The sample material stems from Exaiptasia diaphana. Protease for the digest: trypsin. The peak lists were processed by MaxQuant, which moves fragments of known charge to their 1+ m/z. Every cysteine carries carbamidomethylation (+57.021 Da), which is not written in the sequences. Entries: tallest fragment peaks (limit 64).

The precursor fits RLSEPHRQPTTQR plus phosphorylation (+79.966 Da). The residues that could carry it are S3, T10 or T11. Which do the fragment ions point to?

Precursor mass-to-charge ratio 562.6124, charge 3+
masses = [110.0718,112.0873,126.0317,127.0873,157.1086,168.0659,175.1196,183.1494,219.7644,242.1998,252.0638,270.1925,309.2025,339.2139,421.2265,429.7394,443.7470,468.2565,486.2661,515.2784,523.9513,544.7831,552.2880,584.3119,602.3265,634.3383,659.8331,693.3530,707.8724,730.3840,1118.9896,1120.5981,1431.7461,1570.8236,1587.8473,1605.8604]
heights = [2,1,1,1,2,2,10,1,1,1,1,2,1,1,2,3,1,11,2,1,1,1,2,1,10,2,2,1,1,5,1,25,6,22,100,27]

The modified residue is S3: RLS(+79.97)EPHRQPTTQR. The observation of y5 at 602.3265, y6 at 730.3840 and y9 at 1120.5981 is consistent with S3 and inconsistent with T10. Take y5 at 602.3265, y6 at 730.3840 and y9 at 1120.5981: this evidence fits S3 and not T11.

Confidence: 0.99
Ions assigned:
  1120.5981 y9
  468.2565 b4-H3PO4
  602.3265 y5
  175.1196 y1
  1431.7461 y12-H3PO4
  730.3840 y6
  429.7394 b7-H3PO4++
  659.8331 y11-H3PO4++
  270.1925 b2
  552.2880 y9-NH3++
  110.0718 imm. H
  157.1086 y1-H2O
  112.0873 imm. R-NH3
  127.0873 b2-NH3++
  339.2139 b3-H3PO4
  242.1998 a2
  443.7470 y7++
  584.3119 y5-H2O